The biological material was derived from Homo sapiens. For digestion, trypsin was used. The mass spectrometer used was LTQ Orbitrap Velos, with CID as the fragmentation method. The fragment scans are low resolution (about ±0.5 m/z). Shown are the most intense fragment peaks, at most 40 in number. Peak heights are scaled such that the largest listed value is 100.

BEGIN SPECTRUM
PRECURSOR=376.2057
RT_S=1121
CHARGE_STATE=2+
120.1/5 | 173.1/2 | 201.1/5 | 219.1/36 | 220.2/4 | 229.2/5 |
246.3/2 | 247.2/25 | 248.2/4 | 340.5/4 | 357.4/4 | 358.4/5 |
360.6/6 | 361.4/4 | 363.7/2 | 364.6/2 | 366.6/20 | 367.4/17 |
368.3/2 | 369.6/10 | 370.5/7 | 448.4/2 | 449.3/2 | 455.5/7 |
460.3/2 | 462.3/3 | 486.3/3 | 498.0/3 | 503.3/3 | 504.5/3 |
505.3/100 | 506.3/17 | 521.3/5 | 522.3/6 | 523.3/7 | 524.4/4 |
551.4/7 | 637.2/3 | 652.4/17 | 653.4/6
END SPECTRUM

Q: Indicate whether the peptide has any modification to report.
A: No, nothing to report.

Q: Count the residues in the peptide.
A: Its length is 7 residues.

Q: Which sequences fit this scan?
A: VFGEATK
Match confidence: 0.98

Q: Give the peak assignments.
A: F immonium 120.1; a_2 219.1; b_2-H2O 229.2; b_2 247.2; b_5-H2O 486.3; b_5 504.5; y_5 505.3; y_5 M+1 506.3; y_6 652.4; y_6 M+1 653.4

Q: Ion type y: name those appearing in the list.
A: y5 and y6.

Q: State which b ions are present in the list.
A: b2 and b5.